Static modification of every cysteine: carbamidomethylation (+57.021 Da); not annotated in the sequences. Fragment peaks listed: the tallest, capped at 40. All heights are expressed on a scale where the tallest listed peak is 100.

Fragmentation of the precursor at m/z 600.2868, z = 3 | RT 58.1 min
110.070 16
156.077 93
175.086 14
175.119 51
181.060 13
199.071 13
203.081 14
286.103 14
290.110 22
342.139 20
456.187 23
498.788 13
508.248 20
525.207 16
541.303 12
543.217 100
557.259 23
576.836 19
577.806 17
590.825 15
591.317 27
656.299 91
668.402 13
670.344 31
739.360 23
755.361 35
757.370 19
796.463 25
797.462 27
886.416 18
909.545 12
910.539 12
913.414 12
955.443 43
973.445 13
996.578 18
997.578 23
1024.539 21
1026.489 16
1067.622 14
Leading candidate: LPATSAESESAVISNGEH 0.99
Calculated monoisotopic mass: 1797.8381 Da; Precursor mass error: +0.3 ppm; Backbone bonds with an ion: 11 of 17; From protein: Hydroxymethylglutaryl-CoA synthase, cytoplasmic (Hmgcs1, Q8JZK9); Taxon: Mus musculus; Residues whose order the peaks leave open: L1-A6, G16-E17
Fragment ions: 110.070 Imm-H; 156.077 y1; 342.139 y3; 456.187 y4; 525.207 y5-H2O; 541.303 b6; 543.217 y5; 557.259 internal PATSAE; 656.299 y6; 670.344 b7; 739.360 b8-H2O; 755.361 y7; 757.370 b8; 886.416 b9; 955.443 b10-H2O; 973.445 b10; 1026.489 b11-H2O

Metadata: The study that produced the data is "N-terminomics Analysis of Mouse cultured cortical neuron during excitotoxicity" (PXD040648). Taxon: Mus musculus. The digesting enzyme was trypsin. Run on LTQ Orbitrap, fragmented with HCD.